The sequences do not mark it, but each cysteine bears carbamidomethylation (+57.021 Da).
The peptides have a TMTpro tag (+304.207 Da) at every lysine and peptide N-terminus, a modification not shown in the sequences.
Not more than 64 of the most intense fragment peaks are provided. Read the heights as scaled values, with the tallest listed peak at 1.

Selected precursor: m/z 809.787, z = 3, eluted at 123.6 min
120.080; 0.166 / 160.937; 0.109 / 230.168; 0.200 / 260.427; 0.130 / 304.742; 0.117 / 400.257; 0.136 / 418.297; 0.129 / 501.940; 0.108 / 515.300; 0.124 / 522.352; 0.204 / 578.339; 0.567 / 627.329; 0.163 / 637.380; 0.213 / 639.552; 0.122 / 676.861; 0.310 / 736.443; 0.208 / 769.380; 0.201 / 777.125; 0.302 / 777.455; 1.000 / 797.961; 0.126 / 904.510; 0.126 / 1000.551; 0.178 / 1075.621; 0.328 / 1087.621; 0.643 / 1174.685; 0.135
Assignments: 400.257 = b5-H3PO4(2+) | 522.352 = y2 | 578.339 = b8-H3PO4(2+) | 627.329 = b8(2+) | 637.380 = y3 | 676.861 = b9(2+) | 736.443 = y4 | 777.125 = p-H3PO4(3+) | 904.510 = b14-H3PO4(2+) | 1075.621 = y7 | 1174.685 = y8
Best match: VGRLS(+79.97)LQDVPELVDAK
Confidence in the match: 0.90
Mods: phosphorylation on S5 | Elemental formula: C92[13C]14H182N23[15N]4O34P | Explained intensity: 45% | Bonds covered: 5 of 15 | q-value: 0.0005 | Measured neutral mass: 2426.339 Da

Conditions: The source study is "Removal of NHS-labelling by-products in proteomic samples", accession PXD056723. Species listed for the study: Homo sapiens and Bos taurus. Conditions of this sample: strain: Expi293; material: cell line tryptic peptides; treatment: pooled quench conditions; extract: phosphopeptide enriched (Zr IMAC); pooled channels: Tris, hydroxylamine, methylamine quench. The protein sample was treated with trypsin for digestion. The measurements used Orbitrap Ascend as the mass spectrometer and HCD for fragmentation.